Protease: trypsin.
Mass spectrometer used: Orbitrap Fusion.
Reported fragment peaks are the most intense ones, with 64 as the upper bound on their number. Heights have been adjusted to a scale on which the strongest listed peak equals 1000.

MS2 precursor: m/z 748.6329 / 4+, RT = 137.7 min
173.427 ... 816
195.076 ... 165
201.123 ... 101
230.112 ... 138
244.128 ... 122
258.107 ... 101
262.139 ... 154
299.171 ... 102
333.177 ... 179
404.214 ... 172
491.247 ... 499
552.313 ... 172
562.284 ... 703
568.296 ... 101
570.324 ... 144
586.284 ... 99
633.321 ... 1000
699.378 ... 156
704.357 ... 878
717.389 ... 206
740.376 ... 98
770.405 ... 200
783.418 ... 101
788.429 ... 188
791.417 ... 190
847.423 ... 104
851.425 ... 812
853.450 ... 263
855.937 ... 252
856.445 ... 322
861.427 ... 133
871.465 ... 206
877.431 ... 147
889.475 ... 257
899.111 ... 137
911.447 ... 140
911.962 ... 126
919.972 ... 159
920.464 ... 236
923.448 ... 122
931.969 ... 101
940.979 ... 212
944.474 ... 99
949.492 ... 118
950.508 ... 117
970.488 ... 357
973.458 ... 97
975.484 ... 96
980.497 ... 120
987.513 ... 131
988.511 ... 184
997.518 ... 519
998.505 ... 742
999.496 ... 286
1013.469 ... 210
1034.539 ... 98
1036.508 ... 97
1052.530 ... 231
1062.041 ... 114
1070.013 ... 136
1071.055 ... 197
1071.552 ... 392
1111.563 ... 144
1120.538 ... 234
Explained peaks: 262.139 is y2 +DK, 333.177 is y3 +A, 404.214 is y4 +A, 491.247 is y5 +S, 562.284 is y6 +A, 633.321 is y7 +A, 704.357 is y8 +A, 851.425 is y9 +F, 998.505 is y10 +F, 1111.563 is y11 +I, 791.417 is y15 2+, 855.937 is y16 2+ +E, 919.972 is y17 2+ +Q, 970.488 is y18 2+ +T, 570.324 is b5, 717.389 is b6 +F, 788.429 is b7 +A, 889.475 is b8 +T, 1052.530 is b9 +Y, 940.979 is b16 2+, 997.518 is b17 2+ +I, 1071.055 is b18 2+ +F, 244.128 is y2-H2O, 980.497 is y10-H2O, 847.423 is y16-NH3 2+, 911.447 is y17-NH3 2+, 552.313 is b5-H2O, 699.378 is b6-H2O, 871.465 is b8-H2O, 1034.539 is b9-H2O, 568.296 is b10-H2O 2+, 931.969 is b16-H2O 2+, 988.511 is b17-H2O 2+, 1062.041 is b18-H2O 2+, 230.112 is int. TQ, 258.107 is int. QE, 856.445 is y16 2+ isotope, 1071.552 is b18 2+ isotope
Leading candidate: EAQKIFATYTQEQVDKIFFAAASAADK (prob. 0.99)
Modified residues: none
Elemental formula: C136H207N33O43
Theoretical neutral mass: 2990.5026 Da
Precursor error: -0.0 ppm
Explained intensity: 71%
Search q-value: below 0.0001